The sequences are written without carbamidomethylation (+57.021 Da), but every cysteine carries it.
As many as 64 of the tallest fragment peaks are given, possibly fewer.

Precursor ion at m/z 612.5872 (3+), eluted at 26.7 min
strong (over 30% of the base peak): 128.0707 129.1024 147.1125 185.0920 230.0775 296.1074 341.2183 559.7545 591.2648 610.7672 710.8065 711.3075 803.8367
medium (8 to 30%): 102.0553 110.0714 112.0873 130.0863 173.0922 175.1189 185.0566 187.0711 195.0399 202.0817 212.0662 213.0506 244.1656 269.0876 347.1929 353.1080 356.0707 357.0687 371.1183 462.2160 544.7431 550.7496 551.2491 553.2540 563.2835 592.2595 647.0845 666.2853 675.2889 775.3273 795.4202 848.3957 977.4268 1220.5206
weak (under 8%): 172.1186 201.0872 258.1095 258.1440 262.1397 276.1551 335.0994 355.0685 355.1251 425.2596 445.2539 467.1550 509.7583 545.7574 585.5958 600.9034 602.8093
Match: DNGEAEDQEEKEDAEK
Probability: 99%
Theoretical neutral mass: 1834.7341 Da | Precursor error: +3.1 ppm | Explained intensity: 49% | Backbone bonds with an ion: 13 of 15 | Taxon: Homo sapiens | Precursor neutral mass: 1834.740 Da
Peak annotations: 711.31 -> y12^2 isotope, 710.81 -> y12^2, 129.10 -> y1-18, 803.84 -> y14^2, 147.11 -> y1, 610.77 -> y10^2, 230.08 -> b2, 591.26 -> y5, 675.29 -> y11^2, 213.05 -> b2-17, 848.40 -> y7, 130.09 -> y1-17, 102.06 -> Imm-E, 347.19 -> y3, 544.74 -> y9-17^2, 212.07 -> b2-18, 553.25 -> y9^2, 666.29 -> y11-18^2, 269.09 -> b3-18, 775.33 -> y13^2, 202.08 -> a2, 977.43 -> y8, 1220.52 -> y10, 462.22 -> y4, 258.14 -> y2-18, 258.11 -> internal-GEA, 276.16 -> y2

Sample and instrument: The sample comes from Homo sapiens. Recorded for this sample: material: cell line; strain: KURAMOCHI. Peptides were produced with trypsin as the protease. For these spectra the fragmentation method was HCD.